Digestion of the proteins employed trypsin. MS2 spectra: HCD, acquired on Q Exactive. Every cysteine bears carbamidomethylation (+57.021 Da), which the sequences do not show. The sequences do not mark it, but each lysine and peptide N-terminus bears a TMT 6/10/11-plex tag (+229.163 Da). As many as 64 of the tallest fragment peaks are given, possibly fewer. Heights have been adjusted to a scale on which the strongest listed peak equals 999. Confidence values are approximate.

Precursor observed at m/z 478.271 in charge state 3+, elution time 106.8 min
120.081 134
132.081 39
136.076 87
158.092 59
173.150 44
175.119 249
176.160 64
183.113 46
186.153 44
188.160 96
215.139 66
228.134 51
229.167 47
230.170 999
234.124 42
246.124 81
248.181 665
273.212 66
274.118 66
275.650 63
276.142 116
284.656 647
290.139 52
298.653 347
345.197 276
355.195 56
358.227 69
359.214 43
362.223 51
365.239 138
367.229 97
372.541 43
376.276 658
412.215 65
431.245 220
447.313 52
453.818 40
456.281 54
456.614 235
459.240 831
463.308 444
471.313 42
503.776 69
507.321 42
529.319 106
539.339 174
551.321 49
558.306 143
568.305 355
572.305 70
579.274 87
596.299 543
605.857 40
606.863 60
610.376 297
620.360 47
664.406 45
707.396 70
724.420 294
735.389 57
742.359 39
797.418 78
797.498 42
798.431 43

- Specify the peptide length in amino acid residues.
  The peptide is 8 residues long.

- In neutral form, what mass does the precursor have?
  1431.791 Da, the result of (m/z minus 1.00728) times 3.

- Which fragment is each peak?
  m/z 376.28: y1 +K
m/z 463.31: y2 +S
m/z 610.38: y3 +F
m/z 724.42: y4 +N
m/z 345.20: b1 +D
m/z 459.24: b2 +N
m/z 596.30: b3 +H
m/z 298.65: b3^2+
m/z 355.20: b4^2+ +L
m/z 412.22: b5^2+ +N
m/z 707.40: y4-NH3
m/z 579.27: b3-NH3
m/z 290.14: b3-NH3^2+
m/z 431.25: a2
m/z 568.31: a3
m/z 228.13: int(LN)
m/z 120.08: F immonium
m/z 230.17: intact tag

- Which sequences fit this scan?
  DNHLNFSK
Confidence in the match: 99%